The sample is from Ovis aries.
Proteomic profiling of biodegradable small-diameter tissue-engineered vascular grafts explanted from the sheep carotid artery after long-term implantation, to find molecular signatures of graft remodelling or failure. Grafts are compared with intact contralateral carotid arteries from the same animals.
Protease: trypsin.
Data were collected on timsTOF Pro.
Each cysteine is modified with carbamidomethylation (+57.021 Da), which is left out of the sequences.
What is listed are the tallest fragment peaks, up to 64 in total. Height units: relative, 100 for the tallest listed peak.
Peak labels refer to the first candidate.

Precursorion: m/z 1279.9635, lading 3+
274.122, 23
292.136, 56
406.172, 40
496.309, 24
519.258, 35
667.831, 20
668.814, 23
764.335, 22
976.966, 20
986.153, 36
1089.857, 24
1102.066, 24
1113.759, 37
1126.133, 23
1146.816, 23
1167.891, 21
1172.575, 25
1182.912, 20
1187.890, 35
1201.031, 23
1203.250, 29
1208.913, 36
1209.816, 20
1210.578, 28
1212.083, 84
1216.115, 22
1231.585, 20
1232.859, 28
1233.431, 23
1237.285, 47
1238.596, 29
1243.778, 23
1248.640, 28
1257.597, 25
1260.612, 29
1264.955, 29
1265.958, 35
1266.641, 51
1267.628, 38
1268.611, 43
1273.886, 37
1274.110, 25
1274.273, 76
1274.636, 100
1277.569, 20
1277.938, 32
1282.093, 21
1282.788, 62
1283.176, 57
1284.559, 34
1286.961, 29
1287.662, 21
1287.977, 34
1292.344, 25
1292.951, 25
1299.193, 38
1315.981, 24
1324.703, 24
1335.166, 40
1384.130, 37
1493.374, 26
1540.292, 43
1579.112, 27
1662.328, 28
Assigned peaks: y2 at 292.136, y3 at 406.172, y4 at 519.258, y2-H2O at 274.122, b17-NH3^2+ at 976.966, parent-NH3^3+ at 1274.273
Leading candidate: TIDDLEEK[+43.0058]LAQAKEENVGLHQTLDQTLNELNCI (unlikely, 30%)
Measured neutral mass: 3836.869 Da